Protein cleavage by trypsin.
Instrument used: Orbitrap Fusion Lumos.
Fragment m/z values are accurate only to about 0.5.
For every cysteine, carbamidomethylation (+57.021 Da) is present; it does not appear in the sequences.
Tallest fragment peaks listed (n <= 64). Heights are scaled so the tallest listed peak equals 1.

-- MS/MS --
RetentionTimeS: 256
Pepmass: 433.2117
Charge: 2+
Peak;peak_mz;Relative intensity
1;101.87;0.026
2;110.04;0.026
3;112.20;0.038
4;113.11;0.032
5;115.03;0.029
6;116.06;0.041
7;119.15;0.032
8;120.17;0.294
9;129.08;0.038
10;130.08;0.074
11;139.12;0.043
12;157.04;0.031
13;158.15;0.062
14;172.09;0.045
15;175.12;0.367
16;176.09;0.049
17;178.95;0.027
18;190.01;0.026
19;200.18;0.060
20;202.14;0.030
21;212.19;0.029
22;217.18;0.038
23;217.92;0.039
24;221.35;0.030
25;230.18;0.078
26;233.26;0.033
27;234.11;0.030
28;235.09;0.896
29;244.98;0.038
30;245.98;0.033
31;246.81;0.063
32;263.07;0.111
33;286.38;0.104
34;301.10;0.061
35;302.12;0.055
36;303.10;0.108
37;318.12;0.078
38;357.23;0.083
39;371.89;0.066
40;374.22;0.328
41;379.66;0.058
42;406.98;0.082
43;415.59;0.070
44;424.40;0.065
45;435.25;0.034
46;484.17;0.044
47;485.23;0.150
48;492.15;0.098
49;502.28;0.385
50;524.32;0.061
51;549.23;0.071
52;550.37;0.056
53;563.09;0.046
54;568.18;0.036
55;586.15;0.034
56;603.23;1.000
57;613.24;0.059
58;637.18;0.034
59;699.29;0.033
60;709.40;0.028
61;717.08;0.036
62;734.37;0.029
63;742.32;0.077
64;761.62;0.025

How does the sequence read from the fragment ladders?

For the precursor at m/z 433.2117 in charge state 2+, the neutral mass is 864.409 Da.

y series, C-terminal end first, starting from the mass of water plus a proton (19.018):
y1 175.12: +156.10 = R
y2 303.10: +127.98 = K/Q
y3 374.22: +71.12 = A
y4 502.28: +128.06 = K/Q
y5 603.23: +100.95 = T
Last y ion to MH+: 262.19 = a gap that could be D + F, or D + M(+15.99), or M + M, or V + Y

b series, N-terminal residue first, counted from a proton (1.007):
b2 263.07: +262.06 = a gap that could be D + F, or D + M(+15.99), or M + M, or V + Y
b4 492.15: +229.08 = a gap that could be D + N, or K/Q + T
Spacing between the final b ion and MH+ minus water: 355.26 = an unassigned stretch

These steps get as far as <gap 262.06>T(K/Q)A(K/Q)R, leaving the gaps open.

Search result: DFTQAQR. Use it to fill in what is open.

The gap of 262.06 is DF, calculated 262.095.
Peptide mass: 864.409 Da (calculated).

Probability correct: 99%
Fragment assignments: 120.17 imm(F), 157.04 y1-H2O, 175.12 y1, 235.09 a2, 244.98 b2-H2O, 263.07 b2, 303.10 y2, 357.23 y3-NH3, 374.22 y3, 485.23 y4-NH3, 492.15 b4, 502.28 y4, 603.23 y5